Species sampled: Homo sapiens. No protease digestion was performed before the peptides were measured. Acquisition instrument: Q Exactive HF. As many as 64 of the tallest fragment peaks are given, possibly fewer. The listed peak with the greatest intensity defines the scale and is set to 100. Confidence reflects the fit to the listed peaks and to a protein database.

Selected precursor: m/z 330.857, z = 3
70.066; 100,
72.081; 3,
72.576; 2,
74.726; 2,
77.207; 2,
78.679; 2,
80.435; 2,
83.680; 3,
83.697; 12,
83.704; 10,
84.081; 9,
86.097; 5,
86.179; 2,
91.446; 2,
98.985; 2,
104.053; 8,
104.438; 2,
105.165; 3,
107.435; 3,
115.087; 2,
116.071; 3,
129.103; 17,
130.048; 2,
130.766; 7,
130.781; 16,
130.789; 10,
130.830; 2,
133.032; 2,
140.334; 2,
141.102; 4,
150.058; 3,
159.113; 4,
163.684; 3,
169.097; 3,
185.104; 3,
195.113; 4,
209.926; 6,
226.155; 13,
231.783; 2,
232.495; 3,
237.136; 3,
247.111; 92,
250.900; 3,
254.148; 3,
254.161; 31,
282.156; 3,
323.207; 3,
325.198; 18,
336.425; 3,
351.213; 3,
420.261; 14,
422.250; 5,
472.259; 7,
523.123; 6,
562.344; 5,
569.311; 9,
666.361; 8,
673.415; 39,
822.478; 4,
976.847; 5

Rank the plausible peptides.
APRPPPKPM
Confidence: 0.99
Next best: n/a

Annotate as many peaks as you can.
150.058  y1
247.111  y2
472.259  y4
569.311  y5
666.361  y6
169.097  b2
325.198  b3
422.250  b4
141.102  a2
195.113  int(PP)
226.155  int(PK)
254.161  int(PR)
323.207  int(PPK)
351.213  int(PRP)
420.261  int(PPPK)
673.415  int(PRPPPK)
70.066  Imm-P
84.081  Imm-K-17
104.053  Imm-M